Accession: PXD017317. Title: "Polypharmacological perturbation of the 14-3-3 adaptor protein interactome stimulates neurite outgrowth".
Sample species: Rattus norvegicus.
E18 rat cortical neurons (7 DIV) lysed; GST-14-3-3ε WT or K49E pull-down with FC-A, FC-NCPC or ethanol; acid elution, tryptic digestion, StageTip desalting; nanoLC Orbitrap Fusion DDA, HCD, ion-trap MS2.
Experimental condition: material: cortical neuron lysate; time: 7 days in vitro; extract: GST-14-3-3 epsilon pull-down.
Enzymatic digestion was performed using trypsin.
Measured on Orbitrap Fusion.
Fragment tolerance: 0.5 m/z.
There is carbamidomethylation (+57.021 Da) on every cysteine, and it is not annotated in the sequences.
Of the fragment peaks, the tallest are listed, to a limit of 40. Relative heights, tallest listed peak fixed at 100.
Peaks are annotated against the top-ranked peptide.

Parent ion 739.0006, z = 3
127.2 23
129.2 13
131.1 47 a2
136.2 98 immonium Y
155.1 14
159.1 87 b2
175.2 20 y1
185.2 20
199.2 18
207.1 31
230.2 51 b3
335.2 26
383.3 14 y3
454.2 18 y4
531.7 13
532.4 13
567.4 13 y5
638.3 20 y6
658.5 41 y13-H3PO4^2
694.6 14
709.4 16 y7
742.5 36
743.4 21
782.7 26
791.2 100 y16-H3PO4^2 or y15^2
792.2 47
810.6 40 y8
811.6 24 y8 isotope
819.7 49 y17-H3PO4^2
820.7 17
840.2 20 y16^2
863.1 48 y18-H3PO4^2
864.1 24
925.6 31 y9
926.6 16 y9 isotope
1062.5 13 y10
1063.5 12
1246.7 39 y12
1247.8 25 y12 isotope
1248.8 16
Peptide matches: {"SAAYSGPPAS[+79.9663]PSHDTAALAHAR": 0.95}
Modified residues: phosphorylation on S10
Theoretical neutral mass: 2213.9855 Da
Mass error: -2.5 ppm
Intensity explained: 68%
Cleavages seen: 13 of 21
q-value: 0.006
Organism: Rattus norvegicus
Residues the ladder does not order: S1-A2, Y4-G6, P7-S10, P11-S12, H20-A21